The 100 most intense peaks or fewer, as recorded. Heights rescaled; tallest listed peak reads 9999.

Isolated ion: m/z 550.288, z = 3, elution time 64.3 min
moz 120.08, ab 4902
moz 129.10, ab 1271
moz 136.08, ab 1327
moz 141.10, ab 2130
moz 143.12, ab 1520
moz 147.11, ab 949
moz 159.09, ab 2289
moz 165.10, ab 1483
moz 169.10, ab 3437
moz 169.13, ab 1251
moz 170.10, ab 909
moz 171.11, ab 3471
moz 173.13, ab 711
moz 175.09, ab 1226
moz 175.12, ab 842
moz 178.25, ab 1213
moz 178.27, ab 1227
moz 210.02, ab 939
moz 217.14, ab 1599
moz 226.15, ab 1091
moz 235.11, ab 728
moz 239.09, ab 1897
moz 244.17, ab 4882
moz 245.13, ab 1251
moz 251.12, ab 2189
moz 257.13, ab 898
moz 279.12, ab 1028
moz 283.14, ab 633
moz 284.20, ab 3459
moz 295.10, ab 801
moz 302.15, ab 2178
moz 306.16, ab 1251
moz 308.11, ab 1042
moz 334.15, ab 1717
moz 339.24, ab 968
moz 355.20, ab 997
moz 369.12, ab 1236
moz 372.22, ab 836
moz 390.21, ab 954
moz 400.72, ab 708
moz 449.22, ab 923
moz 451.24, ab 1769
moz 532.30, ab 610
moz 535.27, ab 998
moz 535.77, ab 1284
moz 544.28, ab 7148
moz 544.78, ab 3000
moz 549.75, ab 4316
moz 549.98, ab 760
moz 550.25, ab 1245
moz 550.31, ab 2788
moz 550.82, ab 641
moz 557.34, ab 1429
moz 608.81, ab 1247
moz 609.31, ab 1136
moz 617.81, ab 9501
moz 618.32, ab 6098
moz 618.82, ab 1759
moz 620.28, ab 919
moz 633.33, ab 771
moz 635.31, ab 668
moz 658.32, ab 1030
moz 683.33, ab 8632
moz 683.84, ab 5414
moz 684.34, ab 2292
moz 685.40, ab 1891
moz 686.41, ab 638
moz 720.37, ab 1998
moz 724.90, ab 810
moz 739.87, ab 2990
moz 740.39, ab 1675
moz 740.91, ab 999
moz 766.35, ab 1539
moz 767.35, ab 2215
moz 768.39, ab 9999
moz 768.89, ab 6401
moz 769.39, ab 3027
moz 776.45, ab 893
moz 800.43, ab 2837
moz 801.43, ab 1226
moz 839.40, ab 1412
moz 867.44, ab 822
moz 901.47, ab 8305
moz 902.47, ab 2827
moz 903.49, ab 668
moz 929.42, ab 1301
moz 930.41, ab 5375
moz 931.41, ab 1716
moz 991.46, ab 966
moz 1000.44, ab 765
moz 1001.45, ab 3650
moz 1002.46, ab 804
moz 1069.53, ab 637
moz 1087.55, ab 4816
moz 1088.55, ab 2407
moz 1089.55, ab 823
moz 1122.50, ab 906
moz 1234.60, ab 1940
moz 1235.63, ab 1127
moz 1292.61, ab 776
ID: LGLMFWTDQGKQPK
P(correct): 0.99
Matched intensity: 66%
Cleavages seen: 12 of 13
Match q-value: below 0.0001
Protein's organism: Mus musculus
Fragment ions: 147.11 (y1) | 244.17 (y2) | 372.22 (y3) | 557.34 (y5) | 685.40 (y6) | 800.43 (y7) | 400.72 (y7^2+) | 901.47 (y8) | 451.24 (y8^2+) | 1087.55 (y9) | 544.28 (y9^2+) | 617.81 (y10^2+) | 683.33 (y11^2+) | 739.87 (y12^2+) | 768.39 (y13^2+) | 171.11 (b2) | 284.20 (b3) | 129.10 (y1-H2O) | 226.15 (y2-H2O) | 355.20 (y3-NH3) | 535.27 (y9-H2O^2+) | 535.77 (y9-NH3^2+) | 608.81 (y10-H2O^2+) | 143.12 (a2) | 217.14 (int(LM-CO)) | 245.13 (int(LM)) | 251.12 (int(MF-CO)) | 279.12 (int(MF)) | 302.15 (int(GLM)) | 306.16 (int(FW-CO)) | 334.15 (int(FW)) | 449.22 (int(GLMF)) | 120.08 (imm(F)) | 159.09 (imm(W)) | 544.78 (y9^2+ M+1) | 609.31 (y10-H2O^2+ M+1) | 618.32 (y10^2+ M+1) | 618.82 (y10^2+ M+2) | 683.84 (y11^2+ M+1) | 684.34 (y11^2+ M+2) | 686.41 (y6 M+1) | 768.89 (y13^2+ M+1) | 769.39 (y13^2+ M+2) | 801.43 (y7 M+1) | 902.47 (y8 M+1) | 1088.55 (y9 M+1) | 1089.55 (y9 M+2)

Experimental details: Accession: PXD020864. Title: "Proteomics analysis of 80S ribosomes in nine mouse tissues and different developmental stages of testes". Sample: Mus musculus. Proteins were subjected to digestion with trypsin. Tandem mass spectra were obtained on Orbitrap Fusion Lumos by means of HCD fragmentation.